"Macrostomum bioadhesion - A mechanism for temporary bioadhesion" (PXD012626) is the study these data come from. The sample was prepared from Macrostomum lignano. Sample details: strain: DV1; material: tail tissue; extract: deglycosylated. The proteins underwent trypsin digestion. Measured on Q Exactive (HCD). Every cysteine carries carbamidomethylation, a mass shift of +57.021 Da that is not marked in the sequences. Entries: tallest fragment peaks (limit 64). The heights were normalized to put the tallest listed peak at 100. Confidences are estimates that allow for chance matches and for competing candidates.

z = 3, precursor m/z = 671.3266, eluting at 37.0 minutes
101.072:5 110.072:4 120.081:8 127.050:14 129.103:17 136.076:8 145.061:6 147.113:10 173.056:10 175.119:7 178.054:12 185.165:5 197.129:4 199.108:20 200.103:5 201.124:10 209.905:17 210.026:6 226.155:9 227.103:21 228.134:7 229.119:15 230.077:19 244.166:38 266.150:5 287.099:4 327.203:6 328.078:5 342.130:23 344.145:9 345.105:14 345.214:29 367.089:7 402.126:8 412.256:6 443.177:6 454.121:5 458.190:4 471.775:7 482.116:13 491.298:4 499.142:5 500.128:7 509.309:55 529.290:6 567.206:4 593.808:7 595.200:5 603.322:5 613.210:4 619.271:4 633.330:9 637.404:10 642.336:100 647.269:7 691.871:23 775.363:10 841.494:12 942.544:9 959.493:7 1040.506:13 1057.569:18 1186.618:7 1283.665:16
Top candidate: GDNDDLVPEDTGFKPPAPK (0.99)
Formula: C88H134N22O32
Precursor error: +2.2 ppm
Matched intensity: 73%
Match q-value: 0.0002
Residues the ladder does not order: G1-D2, D5-L6, G12-F13, P16-A17
Fragment annotation:
120.081: imm(F)
129.103: y1-H2O
145.061: a2
147.113: y1
173.056: b2
197.129: int VP
199.108: int PE-CO
201.124: int DL-CO
226.155: y2-H2O
227.103: int PE
229.119: int DL
230.077: int DN
244.166: y2
266.150: int PPA
287.099: b3
342.130: int PED
344.145: int DDL
345.105: int DND
402.126: b4
412.256: y4
443.177: int PEDT
458.190: int NDDL
471.775: y9++
499.142: b5-H2O
500.128: b5-NH3
509.309: y5
529.290: y10++
593.808: y11++
613.210: b6-NH3
633.330: y12-H2O++
637.404: y6
642.336: y12++
647.269: int PEDTGF
691.871: y13++
841.494: y8
942.544: y9
1057.569: y10
1186.618: y11
1283.665: y12